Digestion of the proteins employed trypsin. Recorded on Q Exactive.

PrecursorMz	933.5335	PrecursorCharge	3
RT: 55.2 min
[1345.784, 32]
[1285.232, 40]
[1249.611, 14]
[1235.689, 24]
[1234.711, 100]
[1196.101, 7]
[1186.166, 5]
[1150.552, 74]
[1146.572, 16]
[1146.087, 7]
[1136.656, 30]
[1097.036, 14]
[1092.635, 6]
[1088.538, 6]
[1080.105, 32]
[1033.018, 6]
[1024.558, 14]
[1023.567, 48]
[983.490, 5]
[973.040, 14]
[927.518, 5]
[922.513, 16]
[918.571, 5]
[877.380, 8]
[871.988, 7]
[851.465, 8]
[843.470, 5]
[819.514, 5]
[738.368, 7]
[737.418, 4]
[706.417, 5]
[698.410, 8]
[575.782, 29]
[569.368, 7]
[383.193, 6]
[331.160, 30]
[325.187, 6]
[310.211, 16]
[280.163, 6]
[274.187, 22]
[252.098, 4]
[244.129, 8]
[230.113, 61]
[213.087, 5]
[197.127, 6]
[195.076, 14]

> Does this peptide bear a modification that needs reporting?
No modification to report.

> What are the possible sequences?
TQTPVLITTTGPDKPGVSSVLFAVLTR, 0.90

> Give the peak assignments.
y6: 706.417
y7: 819.514
y8: 918.571
y10: 1092.635
y13: 1345.784
y16++: 843.470
y17++: 871.988
y18++: 922.513
y19++: 973.040
y20++: 1023.567
y21++: 1080.105
y22++: 1136.656
y23++: 1186.166
y24++: 1234.711
y25++: 1285.232
b2: 230.113
b3: 331.160
b2-NH3: 213.087
prec-H2O+++: 927.518
PV internal: 197.127
DK internal: 244.129
PVL internal: 310.211

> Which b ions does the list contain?
b2 and b3.

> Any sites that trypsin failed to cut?
No.

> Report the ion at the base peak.
The peak at m/z 1234.711 comes from y24++, that is, the last 24 residues (PVLITTTGPDKPGVSSVLFAVLTR), charge 2+.

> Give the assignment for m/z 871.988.
At m/z 871.988: y17++, corresponding to the last 17 residues (GPDKPGVSSVLFAVLTR), charge 2+.